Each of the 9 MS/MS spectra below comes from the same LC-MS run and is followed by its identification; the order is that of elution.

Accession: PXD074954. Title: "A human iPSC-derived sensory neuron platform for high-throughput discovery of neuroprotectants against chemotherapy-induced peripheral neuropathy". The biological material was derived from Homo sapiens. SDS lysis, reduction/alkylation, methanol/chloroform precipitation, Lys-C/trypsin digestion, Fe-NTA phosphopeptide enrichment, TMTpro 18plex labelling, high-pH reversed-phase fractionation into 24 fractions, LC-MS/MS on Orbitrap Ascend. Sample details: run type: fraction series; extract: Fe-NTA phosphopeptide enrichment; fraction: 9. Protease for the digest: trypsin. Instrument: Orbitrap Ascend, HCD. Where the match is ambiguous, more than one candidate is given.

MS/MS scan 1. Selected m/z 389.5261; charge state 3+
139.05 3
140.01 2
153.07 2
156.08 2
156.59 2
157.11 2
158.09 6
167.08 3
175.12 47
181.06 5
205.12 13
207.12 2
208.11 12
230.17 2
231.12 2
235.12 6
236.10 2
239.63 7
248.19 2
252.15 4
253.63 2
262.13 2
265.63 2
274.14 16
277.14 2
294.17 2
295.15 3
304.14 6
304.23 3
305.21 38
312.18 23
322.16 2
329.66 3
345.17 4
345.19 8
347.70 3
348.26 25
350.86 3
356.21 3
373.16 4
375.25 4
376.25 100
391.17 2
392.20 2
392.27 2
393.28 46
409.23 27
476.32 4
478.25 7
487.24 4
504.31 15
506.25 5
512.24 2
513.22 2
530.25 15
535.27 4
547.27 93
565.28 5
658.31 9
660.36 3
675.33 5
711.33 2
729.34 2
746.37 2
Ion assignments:
175.12  y1 +R
312.18  y2 +H
156.59  y2++
409.23  y3 +P
205.12  y3++
376.25  b1 +[+304.2071]-A
504.31  b2 +Q
157.11  y1-H2O
158.09  y1-NH3
294.17  y2-H2O
295.15  y2-NH3
392.20  y3-NH3
478.25  y4-H3PO4
239.63  y4-H3PO4++
565.28  y5-H3PO4
660.36  b4-H3PO4
348.26  a1
476.32  a2
207.12  internal PH-CO
235.12  internal PH
305.21  cleaved tag
Match: [+304.2071]-AQSS[+79.9663]PHR [98%]

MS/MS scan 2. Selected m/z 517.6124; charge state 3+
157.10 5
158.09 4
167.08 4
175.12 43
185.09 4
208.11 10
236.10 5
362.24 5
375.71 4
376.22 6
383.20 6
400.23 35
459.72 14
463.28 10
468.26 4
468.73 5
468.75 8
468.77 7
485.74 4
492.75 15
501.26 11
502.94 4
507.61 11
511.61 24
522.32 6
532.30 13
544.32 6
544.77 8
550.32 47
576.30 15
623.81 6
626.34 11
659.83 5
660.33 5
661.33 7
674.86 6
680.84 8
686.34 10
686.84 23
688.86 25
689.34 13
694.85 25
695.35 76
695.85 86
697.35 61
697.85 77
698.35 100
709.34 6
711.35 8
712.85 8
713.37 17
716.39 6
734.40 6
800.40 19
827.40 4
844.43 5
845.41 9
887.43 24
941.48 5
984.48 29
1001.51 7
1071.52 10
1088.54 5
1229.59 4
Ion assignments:
175.12  y1 +R
400.23  y3 +PQ
1001.51  y9
501.26  y9++
1088.54  y10 +S
544.77  y10++
362.24  b1 +[+304.2071]-G
463.28  b2 +T
550.32  b3 +S
734.40  b5 +PS
576.30  b9++
688.86  b11++ +PQ
158.09  y1-NH3
383.20  y3-NH3
626.34  y5-NH3
713.37  y6-NH3
800.40  y7-NH3
887.43  y8-NH3
984.48  y9-NH3
492.75  y9-NH3++
1071.52  y10-NH3
532.30  b3-H2O
716.39  b5-H2O
522.32  a3
511.61  p-H2O+++
Match: [+304.2071]-GTSPSSSSRPQR [99%]

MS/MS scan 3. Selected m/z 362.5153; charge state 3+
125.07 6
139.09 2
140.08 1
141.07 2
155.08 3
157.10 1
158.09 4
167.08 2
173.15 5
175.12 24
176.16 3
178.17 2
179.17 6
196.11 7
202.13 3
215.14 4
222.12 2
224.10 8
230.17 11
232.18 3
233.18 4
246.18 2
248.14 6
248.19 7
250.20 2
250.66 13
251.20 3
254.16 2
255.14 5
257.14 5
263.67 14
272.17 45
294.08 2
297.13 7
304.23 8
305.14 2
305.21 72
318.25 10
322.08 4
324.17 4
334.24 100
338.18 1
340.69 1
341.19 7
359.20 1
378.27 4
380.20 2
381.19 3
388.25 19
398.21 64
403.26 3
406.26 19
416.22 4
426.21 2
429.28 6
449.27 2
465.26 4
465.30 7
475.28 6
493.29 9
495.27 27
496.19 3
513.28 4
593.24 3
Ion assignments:
175.12  y1 +R
272.17  y2 +P
496.19  y4 +GS[+79.9663]
593.24  y5 +P
297.13  y5++
406.26  b1 +[+304.2071]-T
493.29  b2 +S
158.09  y1-NH3
254.16  y2-H2O
255.14  y2-NH3
341.19  y3-H3PO4
398.21  y4-H3PO4
495.27  y5-H3PO4
248.14  y5-H3PO4++
475.28  b2-H2O
378.27  a1
465.30  a2
322.08  internal PGS[+79.9663]
305.21  cleaved tag
Match: [+304.2071]-TSPGS[+79.9663]PR [99%]

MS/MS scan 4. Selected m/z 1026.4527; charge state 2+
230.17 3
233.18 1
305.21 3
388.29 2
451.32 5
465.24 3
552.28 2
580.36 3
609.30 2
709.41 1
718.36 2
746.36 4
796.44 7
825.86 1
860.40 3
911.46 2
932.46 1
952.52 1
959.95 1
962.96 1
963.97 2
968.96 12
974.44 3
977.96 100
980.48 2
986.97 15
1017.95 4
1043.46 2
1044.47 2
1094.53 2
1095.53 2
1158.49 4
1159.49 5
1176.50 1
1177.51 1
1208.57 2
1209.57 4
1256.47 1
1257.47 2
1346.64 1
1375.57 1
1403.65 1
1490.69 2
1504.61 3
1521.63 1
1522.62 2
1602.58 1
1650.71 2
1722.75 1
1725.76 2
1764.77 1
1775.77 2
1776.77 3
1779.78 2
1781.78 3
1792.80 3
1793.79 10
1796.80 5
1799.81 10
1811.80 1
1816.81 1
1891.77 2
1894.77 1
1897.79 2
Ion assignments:
451.32  y1 +K[+304.2071]
580.36  y2 +E
709.41  y3 +E
796.44  y4 +S
911.46  y5 +D
465.24  b1 +[+304.2071]-C[+57.0215]
552.28  b2 +S
609.30  b3 +G
746.36  b4 +H
860.40  b5 +N
974.44  b6 +N
1256.47  b8 +S[+79.9663]D
980.48  y6-H3PO4
1094.53  y7-H3PO4
1208.57  y8-H3PO4
1043.46  b7-H3PO4
1158.49  b8-H3PO4
718.36  a4
1017.95  p-NH3++
305.21  cleaved tag
1044.47  b7-H3PO4 13C
1095.53  y7-H3PO4 13C
1159.49  b8-H3PO4 13C
1257.47  b8 13C
Match: [+304.2071]-C[+57.0215]SGHNNS[+79.9663]DSEEK[+304.2071] [99%]

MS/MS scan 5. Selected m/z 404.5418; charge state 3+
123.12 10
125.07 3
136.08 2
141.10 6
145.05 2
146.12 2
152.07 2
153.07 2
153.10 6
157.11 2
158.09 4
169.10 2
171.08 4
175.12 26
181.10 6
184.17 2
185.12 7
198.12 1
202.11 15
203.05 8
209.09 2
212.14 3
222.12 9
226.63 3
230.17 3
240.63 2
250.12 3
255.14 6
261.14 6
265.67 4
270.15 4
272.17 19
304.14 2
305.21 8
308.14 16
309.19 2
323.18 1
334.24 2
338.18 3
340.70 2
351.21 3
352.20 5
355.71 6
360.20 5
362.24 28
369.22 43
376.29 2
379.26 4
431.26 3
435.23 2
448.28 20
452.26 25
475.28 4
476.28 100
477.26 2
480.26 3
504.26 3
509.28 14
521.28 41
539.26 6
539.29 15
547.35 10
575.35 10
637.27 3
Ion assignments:
175.12  y1 +R
272.17  y2 +P
369.22  y3 +P
185.12  y3++
637.27  y5 +ST[+79.9663]
362.24  b1 +[+304.2071]-G
476.28  b2 +N
575.35  b3 +V
157.11  y1-H2O
158.09  y1-NH3
255.14  y2-NH3
351.21  y3-H2O
352.20  y3-NH3
452.26  y4-H3PO4
226.63  y4-H3PO4++
539.29  y5-H3PO4
270.15  y5-H3PO4++
334.24  a1
448.28  a2
547.35  a3
305.21  cleaved tag
Match: [+304.2071]-GNVST[+79.9663]PPR [98%]

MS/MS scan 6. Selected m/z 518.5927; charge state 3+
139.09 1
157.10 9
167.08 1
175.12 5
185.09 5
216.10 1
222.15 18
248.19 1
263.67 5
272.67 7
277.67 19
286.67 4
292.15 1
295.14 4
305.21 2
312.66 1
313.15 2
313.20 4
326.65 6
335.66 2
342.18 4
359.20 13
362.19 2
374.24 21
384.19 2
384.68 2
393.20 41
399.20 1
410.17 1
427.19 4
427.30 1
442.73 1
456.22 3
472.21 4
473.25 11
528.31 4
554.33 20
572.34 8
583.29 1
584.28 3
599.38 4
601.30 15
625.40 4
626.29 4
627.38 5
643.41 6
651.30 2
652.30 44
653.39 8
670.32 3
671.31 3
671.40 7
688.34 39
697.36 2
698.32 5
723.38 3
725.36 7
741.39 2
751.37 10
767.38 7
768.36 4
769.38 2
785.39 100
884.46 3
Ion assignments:
175.12  y1 +R
359.20  y3 +PS
473.25  y4 +N
601.30  y5 +Q
688.34  y6 +S
785.39  y7 +P
393.20  y7++
884.46  y8 +V
442.73  y8++
472.21  b1 +[+304.2071]-S[+79.9663]
769.38  b4 +PTV
342.18  y3-NH3
456.22  y4-NH3
583.29  y5-H2O
584.28  y5-NH3
292.15  y5-H2O++
671.31  y6-NH3
767.38  y7-H2O
768.36  y7-NH3
384.19  y7-H2O++
384.68  y7-NH3++
572.34  b3-H3PO4
652.30  b3-H2O
671.40  b4-H3PO4
751.37  b4-H2O
741.39  a4
157.10  internal PS-CO
167.08  internal PS-H2O
185.09  internal PS
216.10  internal SQ
295.14  internal PSQ-H2O
313.15  internal PSQ
427.19  internal PSQN
305.21  cleaved tag
Match: [+304.2071]-S[+79.9663]PTVPSQNPSR [99%]

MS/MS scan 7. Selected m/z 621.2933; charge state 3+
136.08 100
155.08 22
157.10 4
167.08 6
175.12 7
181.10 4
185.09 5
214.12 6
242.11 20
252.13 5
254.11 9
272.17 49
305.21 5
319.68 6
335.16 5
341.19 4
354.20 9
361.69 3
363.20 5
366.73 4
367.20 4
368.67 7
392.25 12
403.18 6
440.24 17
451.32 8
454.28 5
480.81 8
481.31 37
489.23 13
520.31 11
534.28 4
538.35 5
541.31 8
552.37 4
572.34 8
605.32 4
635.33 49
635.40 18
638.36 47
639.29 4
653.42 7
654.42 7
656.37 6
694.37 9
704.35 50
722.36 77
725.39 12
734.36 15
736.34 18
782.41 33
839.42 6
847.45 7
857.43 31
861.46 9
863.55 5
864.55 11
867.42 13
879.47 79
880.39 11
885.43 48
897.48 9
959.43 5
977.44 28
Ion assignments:
175.12  y1 +R
272.17  y2 +P
639.29  y5 +SLS[+79.9663]
736.34  y6 +P
368.67  y6++
880.39  y8 +GS
977.44  y9 +P
489.23  y9++
392.25  b1 +[+304.2071]-S
520.31  b2 +Q
635.33  b3 +D
722.36  b4 +S
885.43  b5 +Y
341.19  y3-H3PO4
454.28  y4-H3PO4
541.31  y5-H3PO4
638.36  y6-H3PO4
319.68  y6-H3PO4++
725.39  y7-H3PO4
363.20  y7-H3PO4++
403.18  y7-H2O++
782.41  y8-H3PO4
879.47  y9-H3PO4
959.43  y9-H2O
440.24  y9-H3PO4++
704.35  b4-H2O
867.42  b5-H2O
694.37  a4
857.43  a5
155.08  internal PG
157.10  internal SP-CO
167.08  internal SP-H2O
185.09  internal SP
242.11  internal PGS
136.08  imm(Y)
305.21  cleaved tag
Match: [+304.2071]-SQDSYPGSPSLS[+79.9663]PR [98%]

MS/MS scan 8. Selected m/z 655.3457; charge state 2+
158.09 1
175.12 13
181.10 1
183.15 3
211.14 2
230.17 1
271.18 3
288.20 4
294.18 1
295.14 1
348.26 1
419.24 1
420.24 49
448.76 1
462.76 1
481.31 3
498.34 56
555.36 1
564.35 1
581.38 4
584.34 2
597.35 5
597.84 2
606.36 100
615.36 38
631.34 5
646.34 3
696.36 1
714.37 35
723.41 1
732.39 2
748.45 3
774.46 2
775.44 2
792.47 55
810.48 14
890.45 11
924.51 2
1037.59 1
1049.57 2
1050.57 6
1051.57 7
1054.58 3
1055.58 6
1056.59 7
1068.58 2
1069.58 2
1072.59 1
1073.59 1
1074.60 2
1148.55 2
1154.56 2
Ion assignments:
175.12  y1 +R
288.20  y2 +I
498.34  y4 +PI
890.45  y7 +PNT[+79.9663]
420.24  b1 +[+304.2071]-D
631.34  b3 +PN
158.09  y1-NH3
271.18  y2-NH3
481.31  y4-NH3
581.38  y5-H3PO4
792.47  y7-H3PO4
714.37  b4-H3PO4
924.51  b6-H3PO4
1037.59  b7-H3PO4
606.36  p-H3PO4++
646.34  p-H2O++
183.15  internal PI-CO
211.14  internal PI
Match: [+304.2071]-DPNT[+79.9663]PIIR [99%]

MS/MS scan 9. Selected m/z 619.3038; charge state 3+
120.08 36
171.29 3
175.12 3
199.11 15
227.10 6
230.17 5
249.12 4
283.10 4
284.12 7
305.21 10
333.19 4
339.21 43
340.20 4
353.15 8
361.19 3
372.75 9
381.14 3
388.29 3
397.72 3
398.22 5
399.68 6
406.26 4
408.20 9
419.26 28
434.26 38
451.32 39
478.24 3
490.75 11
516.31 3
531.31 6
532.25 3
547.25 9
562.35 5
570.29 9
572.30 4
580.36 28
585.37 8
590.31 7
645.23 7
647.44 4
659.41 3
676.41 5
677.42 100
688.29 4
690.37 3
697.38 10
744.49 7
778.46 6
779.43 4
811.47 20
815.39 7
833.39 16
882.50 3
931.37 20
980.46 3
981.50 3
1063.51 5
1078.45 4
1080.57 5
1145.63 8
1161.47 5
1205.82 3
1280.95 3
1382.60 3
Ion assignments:
451.32  y1 +K[+304.2071]
580.36  y2 +E
677.42  y3 +P
339.21  y3++
778.46  y4 +T
406.26  b1 +[+304.2071]-T
688.29  b3 +S[+79.9663]D
931.37  b5 +QD
1078.45  b6 +F
562.35  y2-H2O
659.41  y3-H2O
590.31  b3-H3PO4
833.39  b5-H3PO4
980.46  b6-H3PO4
1161.47  b7-H2O
199.11  internal TP
227.10  internal PE
249.12  internal FT
120.08  imm(F)
305.21  cleaved tag
Match: [+304.2071]-TS[+79.9663]DQDFTPEK[+304.2071] [98%]